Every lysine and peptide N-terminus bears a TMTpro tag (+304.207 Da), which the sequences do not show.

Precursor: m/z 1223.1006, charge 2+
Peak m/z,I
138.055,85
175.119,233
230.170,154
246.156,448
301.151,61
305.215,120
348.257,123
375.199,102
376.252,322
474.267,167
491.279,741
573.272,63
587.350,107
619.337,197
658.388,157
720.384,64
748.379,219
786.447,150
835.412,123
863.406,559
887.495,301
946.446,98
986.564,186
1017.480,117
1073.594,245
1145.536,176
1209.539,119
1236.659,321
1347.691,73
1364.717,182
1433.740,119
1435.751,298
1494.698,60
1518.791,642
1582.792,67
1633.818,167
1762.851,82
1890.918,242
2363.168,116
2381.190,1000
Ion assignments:
175.119  y1
246.156  y2
301.151  internal TQA
305.215  whole tag
348.257  a1
375.199  y3
376.252  b1
474.267  y4
491.279  b2
587.350  y5
619.337  b3
658.388  y6
720.384  a4
748.379  b4
786.447  y7
835.412  a5
863.406  b5
887.495  y8
946.446  b6-64
986.564  y9
1017.480  b7-64
1073.594  y10
1145.536  b8-64
1209.539  b8
1236.659  y11
1347.691  y12-17
1364.717  y12
1435.751  y13
1494.698  b11-64
1518.791  y14-64
1582.792  y14
1633.818  y15-64
1762.851  y16-64
1890.918  y17-64
Suggested sequence: ADQEDM(ox)AQYSVTQAIVEAR
Certainty: very strong
Modified residues: oxidation on M6
Monoisotopic mass: 2444.1814 Da
Share of listed intensity explained: 83%
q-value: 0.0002
Protein's organism: Mus musculus
Order taken from the database: none

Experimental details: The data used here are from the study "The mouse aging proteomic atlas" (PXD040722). Organism(s): Mus musculus. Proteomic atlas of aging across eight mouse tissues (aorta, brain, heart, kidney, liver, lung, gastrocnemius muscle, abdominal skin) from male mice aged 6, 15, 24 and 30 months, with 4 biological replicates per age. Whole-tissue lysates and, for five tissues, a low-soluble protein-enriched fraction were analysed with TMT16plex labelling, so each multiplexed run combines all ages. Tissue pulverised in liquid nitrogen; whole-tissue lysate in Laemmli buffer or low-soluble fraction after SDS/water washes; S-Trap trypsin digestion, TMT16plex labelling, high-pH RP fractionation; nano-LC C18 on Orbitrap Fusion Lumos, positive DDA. Sample conditions: strain: C57BL/6J; genotype: wild type; mixed in run: ages 6, 15, 24 and 30 months. Protein digestion was performed with trypsin. Run on Orbitrap Fusion Lumos.